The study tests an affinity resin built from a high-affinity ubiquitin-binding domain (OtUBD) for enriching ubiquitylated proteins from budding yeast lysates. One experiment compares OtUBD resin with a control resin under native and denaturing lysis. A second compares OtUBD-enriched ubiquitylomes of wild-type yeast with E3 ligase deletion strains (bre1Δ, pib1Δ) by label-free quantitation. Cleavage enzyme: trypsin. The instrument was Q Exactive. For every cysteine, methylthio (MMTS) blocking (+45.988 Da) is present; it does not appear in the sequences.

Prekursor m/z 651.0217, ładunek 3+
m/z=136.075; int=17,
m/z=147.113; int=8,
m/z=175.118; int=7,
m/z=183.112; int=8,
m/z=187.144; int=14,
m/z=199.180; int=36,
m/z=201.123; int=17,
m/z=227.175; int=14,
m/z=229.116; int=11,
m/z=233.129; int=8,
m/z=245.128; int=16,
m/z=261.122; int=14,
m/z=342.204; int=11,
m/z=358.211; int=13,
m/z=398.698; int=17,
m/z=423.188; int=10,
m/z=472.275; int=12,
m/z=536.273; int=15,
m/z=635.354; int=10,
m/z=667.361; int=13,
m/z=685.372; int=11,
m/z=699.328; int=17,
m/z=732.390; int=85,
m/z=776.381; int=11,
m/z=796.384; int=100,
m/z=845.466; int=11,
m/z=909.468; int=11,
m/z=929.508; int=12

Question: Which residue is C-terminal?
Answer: Lysine [K].

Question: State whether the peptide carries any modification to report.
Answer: Yes. Modification(s): oxidation on M14.

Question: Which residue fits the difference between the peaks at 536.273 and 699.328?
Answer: Here the gap is 163.055, a match for tyrosine (Y) with its residue mass of 163.063.

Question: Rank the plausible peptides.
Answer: LLDIETPFILPYLM(ox)EK (prob. 99%)

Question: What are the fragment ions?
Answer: 796.384 [y6], 732.390 [y6-CH4SO], 199.180 [a2], 201.123 [internal LD-CO], 398.698 [y6^2+], 136.075 [imm. Y], 699.328 [y5], 245.128 [internal PF], 536.273 [y4], 261.122 [internal PY], 227.175 [b2], 667.361 [b6-H2O], 358.211 [internal PFI], 929.508 [b8], 472.275 [y4-CH4SO], 909.468 [y7], 685.372 [b6], 342.204 [b3], 229.116 [internal LD], 423.188 [y3], 233.129 [internal PY-CO], 147.113 [y1]

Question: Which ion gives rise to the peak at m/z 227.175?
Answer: m/z: 227.175 | Ion: b2 | Description: the first 2 residues (LL), charge 1+